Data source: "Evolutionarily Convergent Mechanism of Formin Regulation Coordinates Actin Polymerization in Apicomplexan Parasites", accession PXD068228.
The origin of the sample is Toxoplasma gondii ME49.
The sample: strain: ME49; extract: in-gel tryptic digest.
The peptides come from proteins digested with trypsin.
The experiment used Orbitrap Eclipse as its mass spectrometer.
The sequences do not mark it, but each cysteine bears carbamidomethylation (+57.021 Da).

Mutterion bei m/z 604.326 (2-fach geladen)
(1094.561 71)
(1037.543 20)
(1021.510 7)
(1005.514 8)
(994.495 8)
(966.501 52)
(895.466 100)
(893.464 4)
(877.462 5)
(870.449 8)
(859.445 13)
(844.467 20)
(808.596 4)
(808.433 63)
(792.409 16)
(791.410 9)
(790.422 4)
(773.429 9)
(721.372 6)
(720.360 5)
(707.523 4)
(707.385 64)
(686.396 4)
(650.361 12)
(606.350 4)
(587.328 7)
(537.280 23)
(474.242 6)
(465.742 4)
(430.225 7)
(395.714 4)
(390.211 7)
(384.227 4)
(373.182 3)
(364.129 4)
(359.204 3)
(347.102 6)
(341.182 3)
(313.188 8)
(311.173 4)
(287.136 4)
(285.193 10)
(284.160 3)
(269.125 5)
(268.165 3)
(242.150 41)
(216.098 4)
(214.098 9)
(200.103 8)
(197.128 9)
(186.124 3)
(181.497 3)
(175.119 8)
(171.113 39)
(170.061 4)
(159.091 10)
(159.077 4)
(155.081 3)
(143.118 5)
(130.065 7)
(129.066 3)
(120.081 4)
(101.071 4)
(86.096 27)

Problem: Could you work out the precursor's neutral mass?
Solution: M = (m/z − 1.00728) × 2 = 1206.637 Da.

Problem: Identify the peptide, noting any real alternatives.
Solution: IGAASTGLFNTR - confident

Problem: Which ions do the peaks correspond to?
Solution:
* 86.096 = Imm-L/I
* 101.071 = internal GA-CO
* 120.081 = Imm-F
* 129.066 = internal GA
* 143.118 = a2
* 159.077 = internal AS
* 171.113 = b2
* 175.119 = y1
* 200.103 = internal GAA
* 216.098 = internal NT
* 242.150 = b3
* 285.193 = a4
* 287.136 = internal GAAS
* 313.188 = b4
* 373.182 = y3-NH3
* 390.211 = y3
* 395.714 = y7-H2O++
* 537.280 = y4
* 650.361 = y5
* 707.385 = y6
* 790.422 = y7-H2O
* 791.410 = y7-NH3
* 808.433 = y7
* 877.462 = y8-H2O
* 895.466 = y8
* 966.501 = y9
* 1037.543 = y10
* 1094.561 = y11

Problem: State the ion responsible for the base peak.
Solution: m/z 895.466 is due to y8, that is, the last 8 residues (STGLFNTR), charge 1+.

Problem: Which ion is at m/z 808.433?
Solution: The peak at m/z 808.433 belongs to y7, i.e. the last 7 residues (TGLFNTR), charge 1+.